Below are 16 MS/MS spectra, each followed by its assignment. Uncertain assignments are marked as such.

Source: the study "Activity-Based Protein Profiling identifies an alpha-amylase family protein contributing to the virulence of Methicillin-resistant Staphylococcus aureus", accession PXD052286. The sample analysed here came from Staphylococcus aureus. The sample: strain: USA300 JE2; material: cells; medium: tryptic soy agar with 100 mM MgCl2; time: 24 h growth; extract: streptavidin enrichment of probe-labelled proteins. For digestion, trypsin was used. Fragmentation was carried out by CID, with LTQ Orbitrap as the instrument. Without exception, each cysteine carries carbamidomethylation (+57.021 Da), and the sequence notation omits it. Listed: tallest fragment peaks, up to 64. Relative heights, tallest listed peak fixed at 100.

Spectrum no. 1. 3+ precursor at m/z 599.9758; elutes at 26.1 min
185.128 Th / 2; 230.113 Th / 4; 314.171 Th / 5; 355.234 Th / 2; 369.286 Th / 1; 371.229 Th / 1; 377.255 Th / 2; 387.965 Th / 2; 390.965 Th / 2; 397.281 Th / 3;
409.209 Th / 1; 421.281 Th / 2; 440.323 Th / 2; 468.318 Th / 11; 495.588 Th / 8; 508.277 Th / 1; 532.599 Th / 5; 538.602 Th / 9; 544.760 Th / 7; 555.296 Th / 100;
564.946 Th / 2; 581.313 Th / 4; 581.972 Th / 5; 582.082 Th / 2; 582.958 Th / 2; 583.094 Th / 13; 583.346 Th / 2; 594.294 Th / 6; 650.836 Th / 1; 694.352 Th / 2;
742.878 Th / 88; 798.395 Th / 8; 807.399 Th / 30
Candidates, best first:
* ALEPSIVGQEHYEVAR 0.90
Precursor mass error: -0.1 ppm | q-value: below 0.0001
Peaks accounted for: 742.878: y13^2, 807.399: y14^2, 538.602: y14^3, 495.588: y13^3, 798.395: y14-H2O^2, 544.760: y9^2, 594.294: y10^2, 314.171: b3, 694.352: y12^2, 185.128: b2, 650.836: y11^2

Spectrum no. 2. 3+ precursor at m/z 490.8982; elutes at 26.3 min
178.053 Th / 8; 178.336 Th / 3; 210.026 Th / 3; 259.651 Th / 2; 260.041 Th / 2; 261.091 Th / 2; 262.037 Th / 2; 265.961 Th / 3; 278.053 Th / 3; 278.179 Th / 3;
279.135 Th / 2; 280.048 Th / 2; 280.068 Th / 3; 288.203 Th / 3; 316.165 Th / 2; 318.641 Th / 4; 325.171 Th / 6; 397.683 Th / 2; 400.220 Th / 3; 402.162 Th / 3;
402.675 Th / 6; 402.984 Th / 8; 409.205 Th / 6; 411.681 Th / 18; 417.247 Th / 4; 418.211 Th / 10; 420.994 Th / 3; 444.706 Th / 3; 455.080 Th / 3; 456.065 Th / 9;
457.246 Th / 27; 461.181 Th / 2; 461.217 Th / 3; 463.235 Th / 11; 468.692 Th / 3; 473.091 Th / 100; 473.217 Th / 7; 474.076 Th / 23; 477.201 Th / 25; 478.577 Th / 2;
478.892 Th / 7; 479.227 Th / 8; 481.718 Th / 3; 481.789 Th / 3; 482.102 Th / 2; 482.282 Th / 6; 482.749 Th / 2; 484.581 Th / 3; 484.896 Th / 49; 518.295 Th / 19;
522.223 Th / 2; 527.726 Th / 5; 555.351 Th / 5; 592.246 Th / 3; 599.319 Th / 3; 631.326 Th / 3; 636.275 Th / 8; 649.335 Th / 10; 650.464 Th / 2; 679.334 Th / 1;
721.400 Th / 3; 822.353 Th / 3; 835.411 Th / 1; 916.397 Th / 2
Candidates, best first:
* AHNEPSWMTELR 0.90
Precursor mass error: +0.4 ppm | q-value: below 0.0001
Peaks accounted for: 484.896: parent-H2O^3, 477.201: b8^2, 518.295: y4, 411.681: b7^2, 649.335: y5, 418.211: y6^2, 636.275: b6, 325.171: y5^2, 402.675: b7-H2O^2, 409.205: y6-H2O^2, 527.726: b9^2, 417.247: y3, 318.641: b6^2, 822.353: b7, 400.220: y3-NH3, 631.326: y5-H2O, 288.203: y2, 592.246: b10^2, 468.692: b8-NH3^2, 316.165: y5-H2O^2, 259.651: y4^2, 835.411: y6

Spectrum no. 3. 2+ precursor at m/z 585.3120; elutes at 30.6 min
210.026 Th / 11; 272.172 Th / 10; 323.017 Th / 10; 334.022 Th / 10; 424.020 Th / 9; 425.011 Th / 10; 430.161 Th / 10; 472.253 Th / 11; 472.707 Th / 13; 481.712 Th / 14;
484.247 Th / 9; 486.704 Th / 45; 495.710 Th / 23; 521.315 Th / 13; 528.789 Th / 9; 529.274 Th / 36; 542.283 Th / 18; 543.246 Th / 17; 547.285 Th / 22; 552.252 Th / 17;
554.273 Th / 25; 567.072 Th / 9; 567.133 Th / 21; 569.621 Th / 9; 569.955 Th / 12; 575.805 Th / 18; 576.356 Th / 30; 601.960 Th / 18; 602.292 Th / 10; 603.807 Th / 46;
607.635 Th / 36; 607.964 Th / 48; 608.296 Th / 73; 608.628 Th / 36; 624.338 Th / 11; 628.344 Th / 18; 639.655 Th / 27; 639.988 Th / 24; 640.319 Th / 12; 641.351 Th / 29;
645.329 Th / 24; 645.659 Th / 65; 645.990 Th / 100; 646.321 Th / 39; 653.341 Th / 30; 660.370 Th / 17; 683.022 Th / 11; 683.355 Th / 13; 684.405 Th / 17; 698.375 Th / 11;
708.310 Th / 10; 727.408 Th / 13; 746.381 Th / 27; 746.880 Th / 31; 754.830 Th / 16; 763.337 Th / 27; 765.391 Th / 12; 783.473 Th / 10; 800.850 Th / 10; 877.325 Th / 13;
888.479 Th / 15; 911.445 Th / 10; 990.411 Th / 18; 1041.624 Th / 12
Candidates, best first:
* DVDIVVGPEAR 0.90
Precursor mass error: +0.6 ppm | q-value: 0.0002
Peaks accounted for: 529.274: y5, 641.351: b6, 628.344: y6, 542.283: b5, 727.408: y7, 472.253: y4, 698.375: b7

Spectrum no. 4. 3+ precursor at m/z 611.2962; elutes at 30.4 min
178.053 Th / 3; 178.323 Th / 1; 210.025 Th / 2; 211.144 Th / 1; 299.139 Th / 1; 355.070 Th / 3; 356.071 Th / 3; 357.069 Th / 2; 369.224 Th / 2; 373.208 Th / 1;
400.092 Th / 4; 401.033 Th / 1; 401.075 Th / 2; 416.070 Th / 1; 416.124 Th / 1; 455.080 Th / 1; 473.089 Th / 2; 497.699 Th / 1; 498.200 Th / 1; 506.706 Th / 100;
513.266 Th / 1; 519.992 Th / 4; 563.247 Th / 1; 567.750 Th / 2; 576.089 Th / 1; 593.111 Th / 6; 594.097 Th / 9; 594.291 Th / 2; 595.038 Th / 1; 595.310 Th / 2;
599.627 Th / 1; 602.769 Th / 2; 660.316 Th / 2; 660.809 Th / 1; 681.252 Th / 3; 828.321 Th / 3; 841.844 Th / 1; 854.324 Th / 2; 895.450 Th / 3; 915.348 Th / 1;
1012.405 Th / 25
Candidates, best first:
* GNEVIVSMNEVEGTPEK 0.60
Peaks accounted for: 660.316: y6, 595.310: b6-NH3, 373.208: y3, 513.266: b5

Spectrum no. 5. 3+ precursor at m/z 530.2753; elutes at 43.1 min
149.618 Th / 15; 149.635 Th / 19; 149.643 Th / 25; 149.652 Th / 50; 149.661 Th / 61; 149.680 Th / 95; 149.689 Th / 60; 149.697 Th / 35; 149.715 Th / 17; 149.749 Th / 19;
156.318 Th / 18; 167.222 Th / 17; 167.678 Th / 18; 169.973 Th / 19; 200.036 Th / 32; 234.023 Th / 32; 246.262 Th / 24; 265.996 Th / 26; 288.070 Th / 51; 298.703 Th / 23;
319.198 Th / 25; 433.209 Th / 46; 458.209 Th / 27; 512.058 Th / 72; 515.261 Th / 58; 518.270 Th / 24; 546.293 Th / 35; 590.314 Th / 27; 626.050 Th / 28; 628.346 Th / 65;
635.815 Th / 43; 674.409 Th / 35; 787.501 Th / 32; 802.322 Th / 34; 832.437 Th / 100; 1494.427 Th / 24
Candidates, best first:
* YTDASTYIELLATK 0.60
Peaks accounted for: 674.409: y6, 802.322: b7, 787.501: y7, 319.198: y3

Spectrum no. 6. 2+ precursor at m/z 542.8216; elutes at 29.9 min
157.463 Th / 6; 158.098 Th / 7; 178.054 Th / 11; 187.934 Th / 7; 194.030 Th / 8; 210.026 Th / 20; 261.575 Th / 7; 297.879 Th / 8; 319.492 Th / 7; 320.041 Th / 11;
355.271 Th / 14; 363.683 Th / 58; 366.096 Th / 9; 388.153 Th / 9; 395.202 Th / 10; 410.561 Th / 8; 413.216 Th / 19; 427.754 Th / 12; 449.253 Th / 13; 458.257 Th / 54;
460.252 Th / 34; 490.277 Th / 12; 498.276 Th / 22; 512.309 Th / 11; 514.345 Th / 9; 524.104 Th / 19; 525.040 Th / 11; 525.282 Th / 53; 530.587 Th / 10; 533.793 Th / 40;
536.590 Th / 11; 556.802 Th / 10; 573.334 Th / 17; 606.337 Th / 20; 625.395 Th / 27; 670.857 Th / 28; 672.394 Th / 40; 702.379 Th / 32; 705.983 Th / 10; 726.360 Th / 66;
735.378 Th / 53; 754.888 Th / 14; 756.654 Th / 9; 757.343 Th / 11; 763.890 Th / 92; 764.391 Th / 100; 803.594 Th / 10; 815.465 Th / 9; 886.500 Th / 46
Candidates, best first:
* VVAIEIPTSR 0.99
Precursor mass error: -0.1 ppm | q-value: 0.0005
Peaks accounted for: 886.500: y8, 460.252: y4, 702.379: y6, 625.395: b6, 573.334: y5, 512.309: b5, 815.465: y7

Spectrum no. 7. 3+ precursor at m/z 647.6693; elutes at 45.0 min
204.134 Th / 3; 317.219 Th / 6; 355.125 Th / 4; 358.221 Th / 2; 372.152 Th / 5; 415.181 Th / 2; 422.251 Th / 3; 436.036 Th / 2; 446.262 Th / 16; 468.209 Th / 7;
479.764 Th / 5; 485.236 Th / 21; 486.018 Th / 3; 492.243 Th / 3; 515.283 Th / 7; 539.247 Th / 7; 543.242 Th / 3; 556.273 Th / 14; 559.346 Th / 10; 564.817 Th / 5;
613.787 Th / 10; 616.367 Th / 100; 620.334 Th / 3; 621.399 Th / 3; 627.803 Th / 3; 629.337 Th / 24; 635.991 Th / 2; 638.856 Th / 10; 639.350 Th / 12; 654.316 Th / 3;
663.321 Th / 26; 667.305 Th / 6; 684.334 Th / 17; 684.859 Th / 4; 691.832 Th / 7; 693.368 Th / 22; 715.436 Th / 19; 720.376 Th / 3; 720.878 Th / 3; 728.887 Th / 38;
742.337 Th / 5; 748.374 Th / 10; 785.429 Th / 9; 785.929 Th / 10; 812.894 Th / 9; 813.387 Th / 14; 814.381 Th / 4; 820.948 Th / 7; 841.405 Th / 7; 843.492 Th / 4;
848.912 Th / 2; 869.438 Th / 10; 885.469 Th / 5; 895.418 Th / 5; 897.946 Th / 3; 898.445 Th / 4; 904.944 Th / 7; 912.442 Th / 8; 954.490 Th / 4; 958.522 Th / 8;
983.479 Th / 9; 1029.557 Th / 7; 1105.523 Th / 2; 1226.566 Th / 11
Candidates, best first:
* GNEALAQEVADQVGIELGK 0.99
Precursor mass error: +0.5 ppm | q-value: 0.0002
Peaks accounted for: 616.367: y6, 728.887: y14^2, 629.337: y12^2, 693.368: y13^2, 485.236: b5, 715.436: y7, 684.334: b7, 446.262: y4, 556.273: b6, 1226.566: b12, 559.346: y5, 785.929: y15^2+i, 983.479: b10, 785.429: y15^2, 912.442: b9, 958.522: y9, 1029.557: y10, 539.247: b6-NH3, 468.209: b5-NH3, 820.948: y16^2, 515.283: y10^2, 667.305: b7-NH3, 317.219: y3, 885.469: y17^2, 564.817: y11^2, 479.764: y9^2, 372.152: b4, 895.418: b9-NH3, 355.125: b4-NH3, 843.492: y8, 684.859: y13-NH3^2, 720.878: y14-NH3^2+i, 204.134: y2, 720.376: y14-NH3^2, 620.334: y12-H2O^2, 422.251: y8^2, 415.181: internal-EVAD, 358.221: y7^2

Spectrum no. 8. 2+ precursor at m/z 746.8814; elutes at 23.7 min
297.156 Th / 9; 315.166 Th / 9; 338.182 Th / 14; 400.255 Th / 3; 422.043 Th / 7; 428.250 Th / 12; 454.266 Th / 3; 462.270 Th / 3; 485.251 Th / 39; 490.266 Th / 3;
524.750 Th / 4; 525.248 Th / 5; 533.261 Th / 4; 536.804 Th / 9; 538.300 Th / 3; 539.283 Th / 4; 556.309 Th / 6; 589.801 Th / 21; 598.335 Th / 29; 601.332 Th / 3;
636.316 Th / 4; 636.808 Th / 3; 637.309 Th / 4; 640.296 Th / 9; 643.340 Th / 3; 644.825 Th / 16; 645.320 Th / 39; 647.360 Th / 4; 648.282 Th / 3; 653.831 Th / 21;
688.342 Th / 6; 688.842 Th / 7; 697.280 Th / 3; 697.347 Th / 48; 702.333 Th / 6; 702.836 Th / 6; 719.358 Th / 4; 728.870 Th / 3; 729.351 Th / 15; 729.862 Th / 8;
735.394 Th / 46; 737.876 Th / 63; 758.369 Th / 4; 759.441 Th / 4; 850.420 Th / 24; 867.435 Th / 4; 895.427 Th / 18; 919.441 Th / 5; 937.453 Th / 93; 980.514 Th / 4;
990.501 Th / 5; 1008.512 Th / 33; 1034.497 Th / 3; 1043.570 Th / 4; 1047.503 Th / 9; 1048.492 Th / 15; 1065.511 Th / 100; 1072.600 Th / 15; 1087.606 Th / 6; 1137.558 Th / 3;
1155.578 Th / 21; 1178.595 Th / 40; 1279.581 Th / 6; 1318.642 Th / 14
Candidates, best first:
* VSQIQSDHLFYR 0.99
Precursor mass error: +0.8 ppm | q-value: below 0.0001
Peaks accounted for: 1065.511: y8, 937.453: y7, 737.876: parent-H2O^2, 697.347: y11^2, 735.394: y5, 1178.595: y9, 645.320: y10-NH3^2, 485.251: y3, 1008.512: b9, 598.335: y4, 850.420: y6, 653.831: y10^2, 1155.578: b10, 589.801: y9^2, 895.427: b8, 644.825: y10-H2O^2, 1048.492: y8-NH3, 1318.642: b11, 338.182: y2, 428.250: b4, 315.166: b3, 1047.503: y8-H2O, 297.156: b3-H2O, 688.842: y11-H2O^2+i, 556.309: b5, 688.342: y11-H2O^2, 525.248: y8-NH3^2+i, 919.441: y7-H2O, 990.501: b9-H2O, 867.435: a8, 980.514: a9, 539.283: b5-NH3, 524.750: y8-NH3^2, 533.261: y8^2, 758.369: b7, 400.255: a4, 643.340: b6, 538.300: b5-H2O

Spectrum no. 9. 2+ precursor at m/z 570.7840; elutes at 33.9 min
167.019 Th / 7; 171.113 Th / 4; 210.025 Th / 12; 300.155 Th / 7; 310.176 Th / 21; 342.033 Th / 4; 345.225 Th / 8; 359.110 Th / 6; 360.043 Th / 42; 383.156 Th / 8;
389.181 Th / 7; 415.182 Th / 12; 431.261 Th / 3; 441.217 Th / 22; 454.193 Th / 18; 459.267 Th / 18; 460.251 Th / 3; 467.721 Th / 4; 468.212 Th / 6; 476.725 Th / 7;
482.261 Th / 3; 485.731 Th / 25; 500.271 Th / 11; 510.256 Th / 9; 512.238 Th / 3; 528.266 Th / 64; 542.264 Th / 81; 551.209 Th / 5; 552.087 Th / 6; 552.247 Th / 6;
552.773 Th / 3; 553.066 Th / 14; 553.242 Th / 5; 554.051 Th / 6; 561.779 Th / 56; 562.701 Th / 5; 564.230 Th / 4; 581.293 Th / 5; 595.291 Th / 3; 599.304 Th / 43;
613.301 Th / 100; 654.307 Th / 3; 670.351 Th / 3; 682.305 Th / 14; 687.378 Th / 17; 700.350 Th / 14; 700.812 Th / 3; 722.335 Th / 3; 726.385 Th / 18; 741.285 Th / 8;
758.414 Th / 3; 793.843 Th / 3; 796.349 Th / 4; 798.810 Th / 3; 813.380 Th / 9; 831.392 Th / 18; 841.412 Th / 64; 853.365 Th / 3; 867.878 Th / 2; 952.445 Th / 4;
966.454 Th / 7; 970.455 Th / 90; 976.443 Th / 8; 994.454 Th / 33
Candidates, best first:
* GLEDIATMYK 0.99
Precursor mass error: +0.2 ppm | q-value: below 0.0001
Peaks accounted for: 613.301: y5, 970.455: y8, 542.264: y4, 841.412: y7, 528.266: b5, 561.779: parent-H2O^2, 599.304: b6, 994.454: b9, 485.731: y8^2, 441.217: y3, 310.176: y2, 726.385: y6, 831.392: b8, 700.350: b7, 415.182: b4, 500.271: a5, 813.380: b8-H2O, 510.256: b5-H2O, 976.443: b9-H2O, 966.454: a9, 476.725: y8-H2O^2, 300.155: b3, 581.293: b6-H2O, 171.113: b2, 952.445: y8-H2O, 595.291: y5-H2O

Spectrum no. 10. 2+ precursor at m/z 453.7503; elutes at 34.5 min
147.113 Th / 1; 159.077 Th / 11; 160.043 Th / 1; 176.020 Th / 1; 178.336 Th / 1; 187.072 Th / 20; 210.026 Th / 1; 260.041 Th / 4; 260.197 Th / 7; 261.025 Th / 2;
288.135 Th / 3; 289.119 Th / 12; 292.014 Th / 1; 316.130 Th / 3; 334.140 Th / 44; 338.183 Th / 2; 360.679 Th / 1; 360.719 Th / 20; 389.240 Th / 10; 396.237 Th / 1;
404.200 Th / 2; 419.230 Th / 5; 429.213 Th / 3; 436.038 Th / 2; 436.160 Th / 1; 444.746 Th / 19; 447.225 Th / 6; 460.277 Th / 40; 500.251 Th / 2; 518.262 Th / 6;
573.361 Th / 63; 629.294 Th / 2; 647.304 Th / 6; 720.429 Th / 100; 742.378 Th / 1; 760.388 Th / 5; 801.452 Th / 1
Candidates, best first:
* DAFLAELK 0.99
Precursor mass error: +0.2 ppm | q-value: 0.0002
Peaks accounted for: 720.429: y6, 573.361: y5, 334.140: b3, 460.277: y4, 187.072: b2, 360.719: y6^2, 444.746: parent-H2O^2, 159.077: a2, 389.240: y3, 260.197: y2, 447.225: b4, 647.304: b6, 518.262: b5, 419.230: a4, 760.388: b7, 316.130: b3-H2O, 429.213: b4-H2O, 500.251: b5-H2O, 629.294: b6-H2O, 742.378: b7-H2O, 147.113: y1, 396.237: y7^2

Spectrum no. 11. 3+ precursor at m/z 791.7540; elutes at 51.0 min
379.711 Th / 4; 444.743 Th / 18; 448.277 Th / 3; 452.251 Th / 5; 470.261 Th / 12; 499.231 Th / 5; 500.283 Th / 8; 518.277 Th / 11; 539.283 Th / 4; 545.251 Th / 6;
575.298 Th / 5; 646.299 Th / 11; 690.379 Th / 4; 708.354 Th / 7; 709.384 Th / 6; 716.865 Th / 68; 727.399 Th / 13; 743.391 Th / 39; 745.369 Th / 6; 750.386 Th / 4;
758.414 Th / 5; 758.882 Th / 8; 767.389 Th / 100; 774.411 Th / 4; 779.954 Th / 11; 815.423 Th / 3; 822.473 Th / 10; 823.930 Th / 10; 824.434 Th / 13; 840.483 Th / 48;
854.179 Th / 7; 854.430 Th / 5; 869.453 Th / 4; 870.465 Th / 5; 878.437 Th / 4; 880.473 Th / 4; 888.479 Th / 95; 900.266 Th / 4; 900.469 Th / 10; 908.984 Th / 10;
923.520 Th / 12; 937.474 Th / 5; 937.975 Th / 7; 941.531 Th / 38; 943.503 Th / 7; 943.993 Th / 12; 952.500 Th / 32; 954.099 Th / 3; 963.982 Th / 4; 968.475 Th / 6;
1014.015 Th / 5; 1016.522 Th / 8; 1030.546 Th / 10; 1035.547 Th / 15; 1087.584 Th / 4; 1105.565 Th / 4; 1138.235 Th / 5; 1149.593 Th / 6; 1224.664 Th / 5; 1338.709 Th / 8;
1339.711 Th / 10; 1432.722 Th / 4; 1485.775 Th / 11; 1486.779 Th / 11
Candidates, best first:
* EAIGVSGLITPWNFPTNQTSLK 0.99
Precursor mass error: +1.1 ppm | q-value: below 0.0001
Peaks accounted for: 767.389: y13^2, 888.479: y8, 716.865: y12^2, 840.483: b9, 941.531: b10, 952.500: y17^2, 444.743: y8^2, 1035.547: y9, 824.434: y14^2+i, 727.399: b8, 470.261: b5, 943.993: y17-NH3^2, 923.520: b10-H2O, 518.277: y9^2, 1486.779: b14+i, 1485.775: b14, 900.469: y16-NH3^2, 1030.546: y19^2, 822.473: b9-H2O, 908.984: y16^2, 1339.711: b13+i, 823.930: y14^2, 1338.709: b13, 758.882: y13-NH3^2, 708.354: y12-NH3^2, 943.503: y17-H2O^2, 709.384: b8-H2O, 545.251: internal-PWNF, 1149.593: y10, 452.251: b5-H2O, 870.465: y8-H2O, 1224.664: b12, 575.298: y10^2, 499.231: internal-TPWN, 880.473: y15^2, 690.379: y6, 539.283: b6-H2O, 1432.722: y12, 448.277: y4, 815.423: y14-NH3^2

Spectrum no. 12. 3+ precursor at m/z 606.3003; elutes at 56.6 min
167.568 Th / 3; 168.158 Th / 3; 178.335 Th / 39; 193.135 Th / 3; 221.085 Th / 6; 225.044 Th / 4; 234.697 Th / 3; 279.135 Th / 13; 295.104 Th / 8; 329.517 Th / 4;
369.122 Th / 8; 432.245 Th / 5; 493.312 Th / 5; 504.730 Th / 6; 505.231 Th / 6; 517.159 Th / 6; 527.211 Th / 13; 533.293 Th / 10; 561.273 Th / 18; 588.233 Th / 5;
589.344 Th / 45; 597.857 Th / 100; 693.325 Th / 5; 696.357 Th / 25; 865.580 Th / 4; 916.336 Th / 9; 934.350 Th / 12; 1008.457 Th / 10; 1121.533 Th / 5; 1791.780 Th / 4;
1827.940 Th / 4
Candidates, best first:
* SYESDILEALYTDLGK 0.90
Precursor mass error: +0.7 ppm | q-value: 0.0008
Peaks accounted for: 696.357: y6, 1008.457: b9, 533.293: y5, 432.245: y4, 1121.533: b10

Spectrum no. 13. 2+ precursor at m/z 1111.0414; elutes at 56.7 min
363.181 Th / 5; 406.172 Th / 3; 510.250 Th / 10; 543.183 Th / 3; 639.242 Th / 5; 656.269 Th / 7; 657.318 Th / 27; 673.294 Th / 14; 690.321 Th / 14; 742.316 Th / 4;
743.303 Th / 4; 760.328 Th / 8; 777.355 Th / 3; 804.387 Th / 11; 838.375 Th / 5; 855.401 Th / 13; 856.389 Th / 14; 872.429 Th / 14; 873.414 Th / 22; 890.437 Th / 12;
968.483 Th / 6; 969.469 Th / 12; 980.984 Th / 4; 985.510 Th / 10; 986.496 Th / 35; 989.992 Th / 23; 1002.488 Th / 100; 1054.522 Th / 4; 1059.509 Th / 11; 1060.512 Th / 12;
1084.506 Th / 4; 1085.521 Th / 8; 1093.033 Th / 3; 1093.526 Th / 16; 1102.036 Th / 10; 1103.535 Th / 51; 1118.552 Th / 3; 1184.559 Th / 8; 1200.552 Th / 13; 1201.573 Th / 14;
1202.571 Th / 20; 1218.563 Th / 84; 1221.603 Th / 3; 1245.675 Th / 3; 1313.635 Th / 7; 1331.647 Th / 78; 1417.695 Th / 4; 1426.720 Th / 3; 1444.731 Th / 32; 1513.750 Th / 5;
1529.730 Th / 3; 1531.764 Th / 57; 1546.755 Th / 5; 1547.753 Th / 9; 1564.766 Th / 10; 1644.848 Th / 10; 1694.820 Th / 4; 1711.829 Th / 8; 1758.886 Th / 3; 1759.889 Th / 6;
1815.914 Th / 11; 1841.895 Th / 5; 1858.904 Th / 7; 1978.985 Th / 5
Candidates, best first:
* NQYGNLSLLDTPTFFFGMR 0.99
Precursor mass error: +0.4 ppm | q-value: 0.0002
Peaks accounted for: 1002.488: y8, 1218.563: y10, 1331.647: y11, 1531.764: y13, 1103.535: y9, 986.496: b9-NH3, 1444.731: y12, 657.318: y5, 989.992: y17^2, 873.414: b8-NH3, 1202.571: b11-NH3, 690.321: b6, 872.429: b8-H2O, 673.294: b6-NH3, 1200.552: y10-H2O, 890.437: b8, 804.387: y6, 1815.914: y16, 1102.036: parent-H2O^2, 1564.766: b14, 985.510: b9-H2O, 510.250: y4, 1644.848: y14, 1547.753: b14-NH3, 760.328: b7-NH3, 1711.829: b15, 1085.521: y9-H2O, 1313.635: y11-H2O, 1858.904: b16, 1759.889: y15+i, 363.181: y3, 1513.750: y13-H2O, 1978.985: y17, 1546.755: b14-H2O, 1694.820: b15-NH3, 980.984: y17-H2O^2, 1417.695: b13, 1758.886: y15, 1118.552: b10, 777.355: b7, 406.172: b3, 1426.720: y12-H2O

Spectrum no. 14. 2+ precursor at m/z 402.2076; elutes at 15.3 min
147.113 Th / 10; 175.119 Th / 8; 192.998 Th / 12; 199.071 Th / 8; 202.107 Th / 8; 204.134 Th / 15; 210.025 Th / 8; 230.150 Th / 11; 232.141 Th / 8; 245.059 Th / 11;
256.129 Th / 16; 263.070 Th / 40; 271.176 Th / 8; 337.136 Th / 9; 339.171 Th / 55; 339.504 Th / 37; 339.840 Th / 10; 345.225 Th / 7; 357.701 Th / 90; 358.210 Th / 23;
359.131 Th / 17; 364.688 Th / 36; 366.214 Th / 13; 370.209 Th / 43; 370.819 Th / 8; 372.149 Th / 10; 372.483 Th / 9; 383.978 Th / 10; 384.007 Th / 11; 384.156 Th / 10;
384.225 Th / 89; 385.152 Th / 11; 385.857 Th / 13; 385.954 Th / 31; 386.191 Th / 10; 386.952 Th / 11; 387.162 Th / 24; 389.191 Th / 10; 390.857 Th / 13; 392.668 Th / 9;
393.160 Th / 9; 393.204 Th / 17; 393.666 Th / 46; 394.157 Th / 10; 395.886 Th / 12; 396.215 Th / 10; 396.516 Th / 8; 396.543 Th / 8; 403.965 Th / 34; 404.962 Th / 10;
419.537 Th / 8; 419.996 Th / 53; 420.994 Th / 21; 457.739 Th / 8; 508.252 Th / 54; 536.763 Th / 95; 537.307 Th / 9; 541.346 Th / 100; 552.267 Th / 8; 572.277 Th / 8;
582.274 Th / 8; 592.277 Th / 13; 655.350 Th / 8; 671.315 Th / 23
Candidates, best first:
* M[Oxidation]DPVIGR 0.90
Precursor mass error: -0.1 ppm | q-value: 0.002
Peaks accounted for: 541.346: y5, 370.209: parent-CH4SO^2, 263.070: b2, 393.204: parent-H2O^2, 245.059: b2-H2O, 572.277: b5, 199.071: b2-CH4SO, 175.119: y1, 232.141: y2, 271.176: y5^2, 345.225: y3

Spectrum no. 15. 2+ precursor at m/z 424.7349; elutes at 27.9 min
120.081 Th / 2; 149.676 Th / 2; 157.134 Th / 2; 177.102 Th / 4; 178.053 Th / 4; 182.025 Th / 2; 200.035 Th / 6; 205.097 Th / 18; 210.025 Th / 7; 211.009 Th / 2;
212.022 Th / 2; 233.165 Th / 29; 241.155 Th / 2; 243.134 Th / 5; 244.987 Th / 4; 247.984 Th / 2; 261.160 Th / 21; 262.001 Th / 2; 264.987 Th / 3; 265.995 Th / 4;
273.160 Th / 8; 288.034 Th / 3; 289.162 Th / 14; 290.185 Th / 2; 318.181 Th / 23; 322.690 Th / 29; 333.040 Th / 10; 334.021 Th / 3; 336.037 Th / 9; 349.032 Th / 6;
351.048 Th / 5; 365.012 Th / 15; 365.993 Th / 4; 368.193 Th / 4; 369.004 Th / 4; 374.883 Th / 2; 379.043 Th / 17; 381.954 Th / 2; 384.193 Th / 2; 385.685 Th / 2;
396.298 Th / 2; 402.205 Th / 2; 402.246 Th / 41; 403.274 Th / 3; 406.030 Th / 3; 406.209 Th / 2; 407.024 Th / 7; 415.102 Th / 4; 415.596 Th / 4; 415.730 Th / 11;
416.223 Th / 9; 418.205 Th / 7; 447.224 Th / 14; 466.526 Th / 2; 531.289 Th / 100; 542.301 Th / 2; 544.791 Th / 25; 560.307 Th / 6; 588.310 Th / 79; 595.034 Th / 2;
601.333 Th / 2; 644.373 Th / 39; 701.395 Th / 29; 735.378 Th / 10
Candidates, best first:
* FGIELNR 0.95
Precursor mass error: +0.1 ppm | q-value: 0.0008
Peaks accounted for: 531.289: y4, 402.246: y3, 644.373: y5, 701.395: y6, 322.690: y5^2, 318.181: b3, 205.097: b2, 289.162: y2, 447.224: b4, 415.730: parent-H2O^2, 416.223: parent-NH3^2, 560.307: b5, 243.134: internal-IE, 177.102: a2, 542.301: b5-H2O, 120.081: imm(F), 290.185: a3

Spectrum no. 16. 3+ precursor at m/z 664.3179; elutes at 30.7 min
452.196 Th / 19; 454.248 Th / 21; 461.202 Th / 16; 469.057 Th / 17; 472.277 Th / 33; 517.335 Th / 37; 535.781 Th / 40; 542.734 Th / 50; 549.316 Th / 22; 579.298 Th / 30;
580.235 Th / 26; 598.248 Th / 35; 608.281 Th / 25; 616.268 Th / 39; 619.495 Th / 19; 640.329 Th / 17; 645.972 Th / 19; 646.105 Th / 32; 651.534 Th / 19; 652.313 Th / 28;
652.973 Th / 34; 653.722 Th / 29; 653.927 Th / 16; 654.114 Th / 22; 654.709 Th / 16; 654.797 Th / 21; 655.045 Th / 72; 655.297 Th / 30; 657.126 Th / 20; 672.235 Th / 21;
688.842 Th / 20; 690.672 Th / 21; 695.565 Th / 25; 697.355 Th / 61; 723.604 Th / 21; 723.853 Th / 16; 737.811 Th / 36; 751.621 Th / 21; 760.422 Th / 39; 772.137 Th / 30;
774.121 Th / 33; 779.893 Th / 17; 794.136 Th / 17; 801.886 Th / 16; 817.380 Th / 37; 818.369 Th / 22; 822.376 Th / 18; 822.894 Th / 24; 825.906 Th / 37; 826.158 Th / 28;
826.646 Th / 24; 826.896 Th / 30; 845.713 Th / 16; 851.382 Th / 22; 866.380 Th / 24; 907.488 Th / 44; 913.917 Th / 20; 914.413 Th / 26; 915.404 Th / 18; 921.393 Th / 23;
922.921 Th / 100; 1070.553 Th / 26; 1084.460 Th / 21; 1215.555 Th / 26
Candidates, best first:
* EHETTPPEYFNEGSLLK 0.90
Precursor mass error: -0.1 ppm | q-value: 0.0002
Peaks accounted for: 922.921: b16^2, 697.355: y12^2, 542.734: b9^2, 907.488: y8, 535.781: y9^2, 760.422: y7, 616.268: b10^2, 517.335: y5, 737.811: b12^2, 598.248: b5, 1070.553: y9, 580.235: b5-H2O, 914.413: b16-NH3^2, 866.380: b15^2, 921.393: b8, 1084.460: b9, 454.248: y8^2, 913.917: b16-H2O^2, 688.842: y12-NH3^2, 452.196: b8-H2O^2, 461.202: b8^2